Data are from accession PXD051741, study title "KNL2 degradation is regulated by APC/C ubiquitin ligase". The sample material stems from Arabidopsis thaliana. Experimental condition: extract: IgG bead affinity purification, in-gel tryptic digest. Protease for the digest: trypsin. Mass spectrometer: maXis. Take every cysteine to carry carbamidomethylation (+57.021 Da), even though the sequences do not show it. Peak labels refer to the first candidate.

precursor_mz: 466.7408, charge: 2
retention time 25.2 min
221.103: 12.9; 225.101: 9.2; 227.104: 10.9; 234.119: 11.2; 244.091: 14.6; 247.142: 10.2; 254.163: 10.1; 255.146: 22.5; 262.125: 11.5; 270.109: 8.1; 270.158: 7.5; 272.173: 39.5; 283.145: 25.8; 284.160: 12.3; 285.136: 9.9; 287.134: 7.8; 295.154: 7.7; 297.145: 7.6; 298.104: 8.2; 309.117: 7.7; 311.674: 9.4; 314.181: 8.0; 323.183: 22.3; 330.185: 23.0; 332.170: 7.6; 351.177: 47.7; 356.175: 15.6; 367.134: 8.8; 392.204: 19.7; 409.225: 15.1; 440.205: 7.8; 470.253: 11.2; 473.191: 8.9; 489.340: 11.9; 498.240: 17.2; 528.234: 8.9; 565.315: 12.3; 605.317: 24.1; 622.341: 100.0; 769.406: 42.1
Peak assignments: 255.15 is y2-NH3, 272.17 is y2, 283.15 is a2, 311.67 is y6++, 351.18 is internal GGVH, 392.20 is y3-NH3, 409.23 is y3, 565.32 is y5, 605.32 is y6-NH3, 622.34 is y6, 769.41 is y7
Leading candidate: YFGGVHPR [0.99]
PTMs: none
Monoisotopic mass: 931.4664 Da
Precursor error: +0.7 ppm
Explained intensity: 53%
Backbone bonds with an ion: 5 of 7
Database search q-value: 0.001
Observed mass: 931.467 Da